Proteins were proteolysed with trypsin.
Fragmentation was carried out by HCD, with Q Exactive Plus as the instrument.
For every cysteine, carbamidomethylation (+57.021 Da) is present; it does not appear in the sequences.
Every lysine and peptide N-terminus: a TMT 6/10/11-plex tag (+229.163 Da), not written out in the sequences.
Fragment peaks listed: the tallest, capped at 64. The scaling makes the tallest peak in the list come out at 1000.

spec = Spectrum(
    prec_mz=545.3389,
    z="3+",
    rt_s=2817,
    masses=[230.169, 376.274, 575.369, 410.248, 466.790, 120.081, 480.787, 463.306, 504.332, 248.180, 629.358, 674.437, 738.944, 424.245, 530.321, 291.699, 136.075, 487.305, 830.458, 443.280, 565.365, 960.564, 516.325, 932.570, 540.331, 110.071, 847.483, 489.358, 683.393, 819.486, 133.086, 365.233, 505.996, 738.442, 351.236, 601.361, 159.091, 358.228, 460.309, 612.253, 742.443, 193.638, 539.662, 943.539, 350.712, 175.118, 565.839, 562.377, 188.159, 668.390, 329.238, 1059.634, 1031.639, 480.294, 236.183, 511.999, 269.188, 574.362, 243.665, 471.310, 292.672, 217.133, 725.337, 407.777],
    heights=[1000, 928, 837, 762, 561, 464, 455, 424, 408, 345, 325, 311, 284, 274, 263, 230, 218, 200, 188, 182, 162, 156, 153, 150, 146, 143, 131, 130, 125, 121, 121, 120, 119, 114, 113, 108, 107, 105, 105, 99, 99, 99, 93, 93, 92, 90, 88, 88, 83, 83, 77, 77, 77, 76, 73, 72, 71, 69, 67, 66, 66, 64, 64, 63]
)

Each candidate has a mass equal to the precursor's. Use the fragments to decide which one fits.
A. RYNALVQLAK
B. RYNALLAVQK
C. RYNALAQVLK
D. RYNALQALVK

Final answer: B, RYNALLAVQK. Counting the matched b and y ions gives 4 for A, 10 for B, 5 for C and 4 for D.

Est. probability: 0.95
Assigned peaks:
136.075 → Y immonium
193.638 → b1^2
230.169 → whole tag
376.274 → y1
424.245 → b5^2
480.787 → b6^2
487.305 → y2-NH3
504.332 → y2
539.662 → precursor-NH3^3
565.839 → b8^2
674.437 → y4
830.458 → b5-NH3
847.483 → b5
943.539 → b6-NH3
960.564 → b6
1031.639 → b7